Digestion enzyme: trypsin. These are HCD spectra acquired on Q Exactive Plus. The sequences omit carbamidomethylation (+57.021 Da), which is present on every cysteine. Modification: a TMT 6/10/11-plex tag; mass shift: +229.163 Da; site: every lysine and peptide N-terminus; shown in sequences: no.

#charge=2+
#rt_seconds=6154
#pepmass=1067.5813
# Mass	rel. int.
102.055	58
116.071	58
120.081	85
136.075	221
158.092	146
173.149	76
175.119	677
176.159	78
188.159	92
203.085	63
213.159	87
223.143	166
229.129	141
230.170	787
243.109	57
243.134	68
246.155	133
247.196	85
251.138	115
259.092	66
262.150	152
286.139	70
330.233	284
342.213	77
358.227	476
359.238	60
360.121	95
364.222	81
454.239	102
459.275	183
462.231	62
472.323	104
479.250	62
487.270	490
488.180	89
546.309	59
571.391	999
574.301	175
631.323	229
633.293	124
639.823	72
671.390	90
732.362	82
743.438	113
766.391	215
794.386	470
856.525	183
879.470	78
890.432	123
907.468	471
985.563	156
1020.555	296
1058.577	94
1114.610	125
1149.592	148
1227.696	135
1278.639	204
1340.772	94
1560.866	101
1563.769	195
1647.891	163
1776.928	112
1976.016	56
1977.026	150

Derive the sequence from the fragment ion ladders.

The precursor sits at m/z 1067.5813 with charge 2+, so the neutral mass is 2133.148 Da.

y series, reading in from the C-terminus, initial value water plus a proton (19.018):
y1 175.119: +156.101 = R
y2 246.155: +71.036 = A
y3 359.238: +113.083 = L/I
y4 472.323: +113.085 = L/I
y5 571.391: +99.068 = V
y7 743.438: +172.047 = a gap (could be D + G, in either order)
y8 856.525: +113.087 = L/I
y9 985.563: +129.038 = E
y10 1114.610: +129.047 = E
y11 1227.696: +113.086 = L/I
y12 1340.772: +113.076 = L/I
y14 1560.866: +220.094 = a gap (could be G + Y, in either order)
y15 1647.891: +87.025 = S
y16 1776.928: +129.037 = E
Going from the last y ion to the whole peptide (MH+): 357.23 = Q with the terminal +229.16

b ladder, read from the N-terminal end, beginning with a proton (1.007):
b1 358.227: +357.220 = Q with the terminal +229.16
b2 487.270: +129.043 = E
b3 574.301: +87.031 = S
b4 631.323: +57.022 = G
b5 794.386: +163.063 = Y
b6 907.468: +113.082 = L/I
b7 1020.555: +113.087 = L/I
b8 1149.592: +129.037 = E
b9 1278.639: +129.047 = E
b 1563.769: +285.130 = a gap (could be E + R, or V + W, in either order)

These steps get as far as QESGYLLEEL(172.047 Da)VLLAR, leaving the gaps open. L stands for leucine or isoleucine, which have the same mass.

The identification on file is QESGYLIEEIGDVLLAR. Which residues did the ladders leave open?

Gap 172.047 -> GD (172.048)
The peptide's calculated mass is 2133.152 Da.

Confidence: 99%
Marked peaks: {"immonium E": 102.055, "immonium Y": 136.075, "y_1-NH3": 158.092, "y_1": 175.119, "internal VL": 213.159, "y_2-NH3": 229.129, "whole tag": 230.170, "internal IE": 243.134, "y_2": 246.155, "internal EE": 259.092, "internal IGD": 286.139, "a_1": 330.233, "y_3-NH3": 342.213, "b_1": 358.227, "y_3": 359.238, "a_2": 459.275, "y_4": 472.323, "b_2": 487.270, "a_3": 546.309, "y_5": 571.391, "b_3": 574.301, "b_4": 631.323, "y_7": 743.438, "a_5": 766.391, "b_5": 794.386, "y_8": 856.525, "a_6": 879.470, "b_6": 907.468, "y_9": 985.563, "b_7": 1020.555, "p-H2O^2+": 1058.577, "y_10": 1114.610, "b_8": 1149.592, "y_11": 1227.696, "b_9": 1278.639, "y_12": 1340.772, "y_14": 1560.866, "b_12": 1563.769, "y_15": 1647.891, "y_16": 1776.928}